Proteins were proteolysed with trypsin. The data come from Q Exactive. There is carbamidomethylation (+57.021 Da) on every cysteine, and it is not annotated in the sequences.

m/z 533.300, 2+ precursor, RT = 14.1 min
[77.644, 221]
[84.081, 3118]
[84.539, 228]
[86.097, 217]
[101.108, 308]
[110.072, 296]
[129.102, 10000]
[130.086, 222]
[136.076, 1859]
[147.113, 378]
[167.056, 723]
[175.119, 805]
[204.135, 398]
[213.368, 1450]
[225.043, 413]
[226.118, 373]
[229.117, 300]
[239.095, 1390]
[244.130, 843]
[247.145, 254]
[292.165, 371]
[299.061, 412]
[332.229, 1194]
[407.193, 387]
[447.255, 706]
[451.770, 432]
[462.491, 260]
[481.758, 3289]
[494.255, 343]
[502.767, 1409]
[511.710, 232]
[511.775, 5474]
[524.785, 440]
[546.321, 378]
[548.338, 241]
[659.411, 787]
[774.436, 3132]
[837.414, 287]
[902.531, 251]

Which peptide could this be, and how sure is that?
YKDLVDKGK, 0.99

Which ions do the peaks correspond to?
84.081 (immonium K-NH3), 86.097 (immonium L/I), 101.108 (immonium K), 129.102 (y(1)-H2O), 130.086 (y(1)-NH3), 136.076 (immonium Y), 147.113 (y(1)), 204.135 (y(2)), 292.165 (b(2)), 332.229 (y(3)), 407.193 (b(3)), 447.255 (y(4)), 451.770 (y(8)(2+)), 524.785 (parent-NH3(2+)), 546.321 (y(5)), 659.411 (y(6)), 774.436 (y(7)), 902.531 (y(8))

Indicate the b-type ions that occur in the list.
b2 and b3.

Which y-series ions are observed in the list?
y1, y2, y3, y4, y5, y6, y7 and y8.

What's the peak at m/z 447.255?
The peak at m/z 447.255 is the ion y(4), which here means the last 4 residues (DKGK), charge 1+.